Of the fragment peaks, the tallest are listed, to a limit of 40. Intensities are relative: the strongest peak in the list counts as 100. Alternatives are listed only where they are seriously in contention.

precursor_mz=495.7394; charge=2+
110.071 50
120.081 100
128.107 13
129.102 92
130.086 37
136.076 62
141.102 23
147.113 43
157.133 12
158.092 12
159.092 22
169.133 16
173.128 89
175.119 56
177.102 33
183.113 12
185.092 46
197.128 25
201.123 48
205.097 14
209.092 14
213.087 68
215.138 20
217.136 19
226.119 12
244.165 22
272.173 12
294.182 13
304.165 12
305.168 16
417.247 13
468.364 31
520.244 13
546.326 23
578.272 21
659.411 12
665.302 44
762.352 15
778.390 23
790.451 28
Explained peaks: 175.12 y1 +R, 578.27 y6, 665.30 y7 +S, 778.39 y8 +L, 213.09 b2 +[Delta:H(2)C(2)]-AD, 158.09 y1-NH3, 185.09 a2
Top candidate: [Delta:H(2)C(2)]-ADLSGMSGAR
Confidence: 0.35
Neutral mass: 989.464 Da

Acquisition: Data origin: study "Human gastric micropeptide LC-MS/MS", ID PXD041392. The biological source of the sample is Homo sapiens. Sample conditions: extract: 3-10 kDa ultrafiltration fraction. Protease: trypsin. The measurements used Orbitrap Fusion Lumos as the mass spectrometer and HCD for fragmentation.